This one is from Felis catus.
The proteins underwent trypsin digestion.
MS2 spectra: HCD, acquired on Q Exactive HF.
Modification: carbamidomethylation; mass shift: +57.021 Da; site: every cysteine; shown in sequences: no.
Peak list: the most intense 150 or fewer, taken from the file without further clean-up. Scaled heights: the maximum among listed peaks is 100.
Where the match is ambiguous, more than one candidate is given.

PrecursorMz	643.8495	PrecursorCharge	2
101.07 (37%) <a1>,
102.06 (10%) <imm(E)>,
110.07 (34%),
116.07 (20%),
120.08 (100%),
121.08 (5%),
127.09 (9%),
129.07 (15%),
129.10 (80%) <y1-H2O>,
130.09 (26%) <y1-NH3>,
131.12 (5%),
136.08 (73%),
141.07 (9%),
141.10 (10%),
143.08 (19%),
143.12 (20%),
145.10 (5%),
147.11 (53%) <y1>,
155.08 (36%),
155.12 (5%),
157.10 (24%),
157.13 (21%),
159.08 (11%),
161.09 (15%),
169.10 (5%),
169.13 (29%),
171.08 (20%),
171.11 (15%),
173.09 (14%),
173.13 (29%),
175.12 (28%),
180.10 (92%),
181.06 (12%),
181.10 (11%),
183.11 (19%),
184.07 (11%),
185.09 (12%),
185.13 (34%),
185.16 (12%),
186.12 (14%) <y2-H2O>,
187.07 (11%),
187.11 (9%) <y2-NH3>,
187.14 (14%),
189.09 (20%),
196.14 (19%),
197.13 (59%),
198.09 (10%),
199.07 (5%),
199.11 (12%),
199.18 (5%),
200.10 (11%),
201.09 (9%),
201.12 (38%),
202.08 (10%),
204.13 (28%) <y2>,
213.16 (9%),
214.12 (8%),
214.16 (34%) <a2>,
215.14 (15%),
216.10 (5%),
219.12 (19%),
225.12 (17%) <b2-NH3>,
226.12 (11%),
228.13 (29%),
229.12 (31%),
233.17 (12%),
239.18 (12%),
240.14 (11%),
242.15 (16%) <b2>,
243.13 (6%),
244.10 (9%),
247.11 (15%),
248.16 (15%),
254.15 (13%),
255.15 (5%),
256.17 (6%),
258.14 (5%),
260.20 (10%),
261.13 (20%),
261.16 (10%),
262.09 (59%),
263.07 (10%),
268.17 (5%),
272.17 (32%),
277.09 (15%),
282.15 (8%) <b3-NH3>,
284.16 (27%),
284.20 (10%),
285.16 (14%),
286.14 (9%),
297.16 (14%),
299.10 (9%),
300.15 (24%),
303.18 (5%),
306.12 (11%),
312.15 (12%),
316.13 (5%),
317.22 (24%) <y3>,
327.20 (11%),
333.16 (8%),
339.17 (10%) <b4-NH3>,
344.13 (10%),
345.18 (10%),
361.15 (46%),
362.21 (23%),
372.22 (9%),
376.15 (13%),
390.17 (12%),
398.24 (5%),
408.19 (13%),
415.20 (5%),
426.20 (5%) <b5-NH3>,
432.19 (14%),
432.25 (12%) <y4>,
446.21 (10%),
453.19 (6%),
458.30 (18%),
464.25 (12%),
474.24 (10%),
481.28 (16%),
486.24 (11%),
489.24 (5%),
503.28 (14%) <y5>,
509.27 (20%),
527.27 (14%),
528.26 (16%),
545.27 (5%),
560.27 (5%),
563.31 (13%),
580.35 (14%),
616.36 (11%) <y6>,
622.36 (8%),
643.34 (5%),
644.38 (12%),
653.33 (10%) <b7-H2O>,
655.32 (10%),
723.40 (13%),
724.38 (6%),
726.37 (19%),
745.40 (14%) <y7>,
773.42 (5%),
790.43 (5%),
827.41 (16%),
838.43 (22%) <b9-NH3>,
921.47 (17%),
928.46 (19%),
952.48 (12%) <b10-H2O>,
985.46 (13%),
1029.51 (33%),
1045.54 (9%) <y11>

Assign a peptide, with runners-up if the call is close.
QLGGSVELADIGK (confident)
Another precursor seems to contribute: IM(ox)EVIDAITTTAQSHQR/3 at m/z 643.99, with y1 175.12, b2 261.13, y2 303.18, b3 390.17, b4 489.24, y4 527.27, y5 655.32, y6 726.37, y7 827.41, y8 928.46, y9 1029.51